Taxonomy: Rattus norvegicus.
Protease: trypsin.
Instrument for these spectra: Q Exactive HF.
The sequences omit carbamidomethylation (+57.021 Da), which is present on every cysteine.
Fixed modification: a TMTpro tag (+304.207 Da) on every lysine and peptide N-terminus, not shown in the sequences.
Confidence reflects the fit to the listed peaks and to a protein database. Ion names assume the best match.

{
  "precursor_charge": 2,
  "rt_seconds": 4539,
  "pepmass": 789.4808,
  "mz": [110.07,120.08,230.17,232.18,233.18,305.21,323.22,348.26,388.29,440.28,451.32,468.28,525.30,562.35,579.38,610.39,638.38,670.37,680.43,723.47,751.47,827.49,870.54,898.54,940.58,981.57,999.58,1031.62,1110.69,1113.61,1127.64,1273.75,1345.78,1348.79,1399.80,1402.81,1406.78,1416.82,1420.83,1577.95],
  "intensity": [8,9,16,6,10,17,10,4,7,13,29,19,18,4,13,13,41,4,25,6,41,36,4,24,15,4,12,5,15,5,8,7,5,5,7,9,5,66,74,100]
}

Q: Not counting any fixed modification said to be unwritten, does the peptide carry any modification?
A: Negative.

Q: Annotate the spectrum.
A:
451.32: y1
579.38: y2
680.43: y3
827.49: y4
940.58: y5
1110.69: y7
468.28: b1
525.30: b2
638.38: b3
751.47: b4
898.54: b5
999.58: b6
1127.64: b7
562.35: y2-NH3
981.57: b6-H2O
440.28: a1
610.39: a3
723.47: a4
870.54: a5
1577.95: p
120.08: immonium F
305.21: tag ion

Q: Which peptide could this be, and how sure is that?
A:
#1 YGLIFTQK | almost certain, 99%

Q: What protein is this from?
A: Non-selective voltage-gated ion channel VDAC3 (Vdac3, Q9R1Z0), residues 67 to 74.

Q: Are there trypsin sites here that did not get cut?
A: No.

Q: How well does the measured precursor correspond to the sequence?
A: Theory gives m/z 789.4810; the error is then -0.2 ppm.

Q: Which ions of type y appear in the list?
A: y1, y2, y3, y4, y5 and y7.